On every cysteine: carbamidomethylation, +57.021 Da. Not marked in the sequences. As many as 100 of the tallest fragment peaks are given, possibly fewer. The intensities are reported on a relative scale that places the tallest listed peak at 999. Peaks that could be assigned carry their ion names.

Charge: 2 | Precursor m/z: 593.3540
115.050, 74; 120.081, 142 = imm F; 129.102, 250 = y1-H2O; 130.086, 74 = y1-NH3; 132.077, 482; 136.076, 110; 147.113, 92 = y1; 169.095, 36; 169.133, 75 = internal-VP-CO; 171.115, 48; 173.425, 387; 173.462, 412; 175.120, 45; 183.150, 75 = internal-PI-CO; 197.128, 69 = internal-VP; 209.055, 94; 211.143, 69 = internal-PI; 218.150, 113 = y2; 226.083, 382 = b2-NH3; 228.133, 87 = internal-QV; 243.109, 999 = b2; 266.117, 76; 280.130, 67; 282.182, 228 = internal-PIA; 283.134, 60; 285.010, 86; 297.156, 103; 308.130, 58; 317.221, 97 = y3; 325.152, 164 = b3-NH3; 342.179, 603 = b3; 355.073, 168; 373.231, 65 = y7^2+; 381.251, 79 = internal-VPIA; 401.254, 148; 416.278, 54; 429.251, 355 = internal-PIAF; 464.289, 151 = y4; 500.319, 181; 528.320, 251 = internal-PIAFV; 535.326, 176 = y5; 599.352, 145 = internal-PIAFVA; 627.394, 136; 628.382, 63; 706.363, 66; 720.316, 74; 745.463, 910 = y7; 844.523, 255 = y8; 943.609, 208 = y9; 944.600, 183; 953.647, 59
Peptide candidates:
  NQVVPIAFVAK - high
Mods: none | Chemical formula: C56H92N14O14 | Theoretical neutral mass: 1184.6917 Da | Error: +1.4 ppm | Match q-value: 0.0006 | From protein: TonB family domain protein (tonB, D5RBR7)

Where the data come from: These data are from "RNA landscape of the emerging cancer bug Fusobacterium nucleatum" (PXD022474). The sample comes from Fusobacterium nucleatum subsp. nucleatum ATCC 23726. The sample: strain: ATCC 23726. Proteolysis: trypsin. The instrument was Orbitrap Fusion, and the fragmentation method was HCD.